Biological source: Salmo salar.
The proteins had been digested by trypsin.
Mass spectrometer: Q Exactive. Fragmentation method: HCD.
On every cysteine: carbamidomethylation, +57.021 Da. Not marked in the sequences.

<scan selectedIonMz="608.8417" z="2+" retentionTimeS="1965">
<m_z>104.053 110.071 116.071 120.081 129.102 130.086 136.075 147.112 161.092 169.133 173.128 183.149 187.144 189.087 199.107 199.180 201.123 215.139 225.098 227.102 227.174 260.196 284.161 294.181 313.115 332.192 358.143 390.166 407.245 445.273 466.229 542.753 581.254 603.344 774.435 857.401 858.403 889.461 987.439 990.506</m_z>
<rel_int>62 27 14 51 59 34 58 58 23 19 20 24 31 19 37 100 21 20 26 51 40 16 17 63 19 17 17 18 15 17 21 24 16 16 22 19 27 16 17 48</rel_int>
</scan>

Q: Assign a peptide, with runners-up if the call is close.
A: ILTDSLELNAK (prob. 99%)

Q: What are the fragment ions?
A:
| m/z | ion |
|---|---|
| 199.180 | a2 |
| 129.102 | y1-H2O |
| 147.112 | y1 |
| 990.506 | y9 |
| 227.174 | b2 |
| 130.086 | y1-NH3 |
| 774.435 | y7 |
| 201.123 | y2-NH3 |
| 332.192 | y3 |
| 445.273 | y4 |
| 889.461 | y8 |

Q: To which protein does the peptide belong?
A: Meprin A subunit (mep1a.2, A0A1S3MAL5), residues 81 to 91.

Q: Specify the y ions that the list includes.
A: y1, y3, y4, y7, y8 and y9.